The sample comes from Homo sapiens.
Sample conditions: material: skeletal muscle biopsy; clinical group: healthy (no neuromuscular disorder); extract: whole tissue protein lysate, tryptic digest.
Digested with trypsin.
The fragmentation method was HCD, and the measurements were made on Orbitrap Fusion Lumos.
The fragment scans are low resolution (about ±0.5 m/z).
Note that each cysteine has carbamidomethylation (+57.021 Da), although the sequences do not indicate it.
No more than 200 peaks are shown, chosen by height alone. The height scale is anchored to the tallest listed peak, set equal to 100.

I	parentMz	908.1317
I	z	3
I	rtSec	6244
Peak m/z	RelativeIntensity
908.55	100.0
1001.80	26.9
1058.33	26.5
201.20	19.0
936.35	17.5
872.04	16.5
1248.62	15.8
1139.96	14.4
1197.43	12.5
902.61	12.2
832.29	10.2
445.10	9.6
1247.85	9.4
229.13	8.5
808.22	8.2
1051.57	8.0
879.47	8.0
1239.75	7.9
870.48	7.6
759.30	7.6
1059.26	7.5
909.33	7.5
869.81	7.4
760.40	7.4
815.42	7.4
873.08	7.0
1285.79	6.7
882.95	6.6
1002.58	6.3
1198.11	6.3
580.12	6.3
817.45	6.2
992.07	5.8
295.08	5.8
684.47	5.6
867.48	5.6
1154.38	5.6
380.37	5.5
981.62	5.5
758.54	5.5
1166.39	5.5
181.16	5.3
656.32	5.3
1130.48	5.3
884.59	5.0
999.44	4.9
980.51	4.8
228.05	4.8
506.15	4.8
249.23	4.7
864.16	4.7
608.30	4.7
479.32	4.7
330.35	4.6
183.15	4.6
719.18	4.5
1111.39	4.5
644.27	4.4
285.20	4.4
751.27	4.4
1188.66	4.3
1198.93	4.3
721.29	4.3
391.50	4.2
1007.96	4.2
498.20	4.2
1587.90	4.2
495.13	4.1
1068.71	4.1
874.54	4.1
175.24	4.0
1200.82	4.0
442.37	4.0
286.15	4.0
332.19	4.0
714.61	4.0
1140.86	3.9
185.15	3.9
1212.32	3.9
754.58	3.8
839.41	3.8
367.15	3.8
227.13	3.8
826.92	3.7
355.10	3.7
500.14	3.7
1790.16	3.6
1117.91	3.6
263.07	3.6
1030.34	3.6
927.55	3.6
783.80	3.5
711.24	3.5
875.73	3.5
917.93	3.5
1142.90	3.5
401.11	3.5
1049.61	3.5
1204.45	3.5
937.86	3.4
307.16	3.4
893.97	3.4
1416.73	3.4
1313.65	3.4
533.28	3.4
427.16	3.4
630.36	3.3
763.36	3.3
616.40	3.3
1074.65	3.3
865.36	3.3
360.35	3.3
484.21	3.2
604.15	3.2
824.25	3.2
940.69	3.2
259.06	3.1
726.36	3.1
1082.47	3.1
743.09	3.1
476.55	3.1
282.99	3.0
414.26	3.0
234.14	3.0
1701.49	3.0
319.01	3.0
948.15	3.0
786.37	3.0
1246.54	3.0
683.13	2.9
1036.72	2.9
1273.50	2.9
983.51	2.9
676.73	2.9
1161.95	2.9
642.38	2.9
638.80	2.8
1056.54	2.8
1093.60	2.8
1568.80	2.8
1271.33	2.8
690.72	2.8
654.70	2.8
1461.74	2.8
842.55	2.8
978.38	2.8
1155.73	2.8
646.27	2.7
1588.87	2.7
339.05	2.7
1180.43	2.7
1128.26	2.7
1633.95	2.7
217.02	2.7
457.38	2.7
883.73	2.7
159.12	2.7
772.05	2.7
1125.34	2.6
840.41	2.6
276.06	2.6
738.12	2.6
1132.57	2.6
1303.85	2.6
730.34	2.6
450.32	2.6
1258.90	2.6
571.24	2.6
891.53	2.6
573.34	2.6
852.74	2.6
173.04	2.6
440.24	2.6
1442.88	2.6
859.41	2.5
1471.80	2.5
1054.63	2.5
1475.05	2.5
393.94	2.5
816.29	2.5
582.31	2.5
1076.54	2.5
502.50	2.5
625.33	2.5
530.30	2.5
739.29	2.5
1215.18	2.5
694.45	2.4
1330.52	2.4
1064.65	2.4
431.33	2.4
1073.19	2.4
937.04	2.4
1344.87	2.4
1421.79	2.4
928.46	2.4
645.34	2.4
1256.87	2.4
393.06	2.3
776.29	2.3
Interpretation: DLTDYLMKILTERGYSFVTTAER 99%
Molecular formula: C121H192N30O39S
Intensity explained: 20%
Backbone bonds with an ion: 10 of 22
Order taken from the database: D1-L2, L10-R13, G14-E22
Fragment ions:
m/z 175.24: y1
m/z 1130.48: y10
m/z 815.42: y14(2+)
m/z 872.04: y15(2+)
m/z 936.35: y16(2+)
m/z 1001.80: y17(2+)
m/z 1058.33: y18(2+)
m/z 1139.96: y19(2+)
m/z 1197.43: y20(2+)
m/z 1247.85: y21(2+)
m/z 832.29: y21(3+)
m/z 229.13: b2
m/z 445.10: b4
m/z 608.30: b5
m/z 721.29: b6
m/z 980.51: b8
m/z 1093.60: b9
m/z 201.20: a2